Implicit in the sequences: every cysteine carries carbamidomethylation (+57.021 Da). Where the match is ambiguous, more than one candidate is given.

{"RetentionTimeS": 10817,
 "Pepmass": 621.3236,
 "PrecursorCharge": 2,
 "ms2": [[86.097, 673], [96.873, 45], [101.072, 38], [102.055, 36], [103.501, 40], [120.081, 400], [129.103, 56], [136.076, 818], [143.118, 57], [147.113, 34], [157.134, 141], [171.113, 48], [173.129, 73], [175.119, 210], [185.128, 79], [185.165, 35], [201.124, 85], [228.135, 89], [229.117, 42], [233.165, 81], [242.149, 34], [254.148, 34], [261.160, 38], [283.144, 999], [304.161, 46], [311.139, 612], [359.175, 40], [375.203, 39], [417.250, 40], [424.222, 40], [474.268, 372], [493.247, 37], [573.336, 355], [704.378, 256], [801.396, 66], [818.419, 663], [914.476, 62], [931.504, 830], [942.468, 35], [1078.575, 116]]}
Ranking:
* YFLNMVGLER: secure, 99%
Mods: none
Calculated monoisotopic mass: 1240.6274 Da
Mass error: +4.2 ppm
Share of listed intensity explained: 90%
Backbone bonds with an ion: 9 of 9
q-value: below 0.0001
Order not shown by the fragments: none
Fragment assignments: 86.10 (imm(L/I)); 102.06 (imm(E)); 120.08 (imm(F)); 136.08 (imm(Y)); 143.12 (internal GL-CO); 171.11 (internal GL); 175.12 (y1); 228.14 (internal LN); 233.17 (internal FL-CO); 261.16 (internal FL); 283.14 (a2); 304.16 (y2); 311.14 (b2); 359.18 (internal LNM); 375.20 (internal FLN); 417.25 (y3); 424.22 (b3); 474.27 (y4); 573.34 (y5); 704.38 (y6); 801.40 (y7-NH3); 818.42 (y7); 914.48 (y8-NH3); 931.50 (y8); 1078.58 (y9)

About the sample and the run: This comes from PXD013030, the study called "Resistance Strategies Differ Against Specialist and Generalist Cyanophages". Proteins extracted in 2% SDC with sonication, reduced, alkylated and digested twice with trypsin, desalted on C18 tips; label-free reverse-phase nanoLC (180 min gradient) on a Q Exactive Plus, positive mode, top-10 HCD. The sample: organism: Synechococcus; treatment: cyanophage infection. Proteolysis: trypsin. Fragmented using HCD.